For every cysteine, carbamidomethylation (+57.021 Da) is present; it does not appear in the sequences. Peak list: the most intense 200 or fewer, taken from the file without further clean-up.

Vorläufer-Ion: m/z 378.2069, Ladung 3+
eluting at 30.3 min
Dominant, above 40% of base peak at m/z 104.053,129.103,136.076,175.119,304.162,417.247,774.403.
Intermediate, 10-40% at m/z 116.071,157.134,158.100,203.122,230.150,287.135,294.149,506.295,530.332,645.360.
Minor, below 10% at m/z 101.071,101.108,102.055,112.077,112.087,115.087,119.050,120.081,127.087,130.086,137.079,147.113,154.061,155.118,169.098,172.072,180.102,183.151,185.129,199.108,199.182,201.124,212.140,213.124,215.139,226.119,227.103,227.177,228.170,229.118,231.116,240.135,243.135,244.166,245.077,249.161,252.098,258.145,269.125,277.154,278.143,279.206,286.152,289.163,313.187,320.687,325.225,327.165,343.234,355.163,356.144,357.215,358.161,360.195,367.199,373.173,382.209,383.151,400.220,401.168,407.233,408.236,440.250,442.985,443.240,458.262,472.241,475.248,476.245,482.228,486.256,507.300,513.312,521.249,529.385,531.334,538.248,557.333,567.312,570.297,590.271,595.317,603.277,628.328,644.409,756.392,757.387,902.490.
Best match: MVKEDLIER (99%)
Theoretical neutral mass: 1131.5958 Da
Precursor mass error: +2.7 ppm
Share of listed intensity explained: 57%
Bond coverage: 7 of 8
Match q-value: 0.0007
Protein: KaiC-like domain-containing protein (HMPREF9195_00760, A0AA87NS20)
Location: 1-9
Stretches of unproven order: M1-V2
Annotation:
y1	175.119
y2	304.162
y3	417.247
y4	530.332
y5	645.360
y6	774.403
y7	902.490
b2	231.116
b5	603.277
y2-18	286.152
y2-17	287.135
y3-17	400.220
y5-17	628.328
y6-18	756.392
y7-17^2+	443.240
a2	203.122
LI-28 internal	199.182
DL-28 internal	201.124
IE-28 internal	215.139
LI internal	227.177
VK internal	228.170
DL internal	229.118
KE-28 internal	230.150
KE-18 internal	240.135
IE internal	243.135
ED internal	245.077
KE internal	258.145
KED-18 internal	355.163
VKE internal	357.215
EDL internal	358.161
KED internal	373.173
VKED internal	472.241
KEDL internal	486.256
K immonium	101.108
E immonium	102.055
M immonium	104.053
R-17 immonium	112.087
y4 M+1	531.334

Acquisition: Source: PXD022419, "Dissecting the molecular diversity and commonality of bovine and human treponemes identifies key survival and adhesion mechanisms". Conditions of this sample: organism: Treponema sp. T19; material: cell pellet. Proteins were cut into peptides with trypsin. Mass spectrometer: Q Exactive.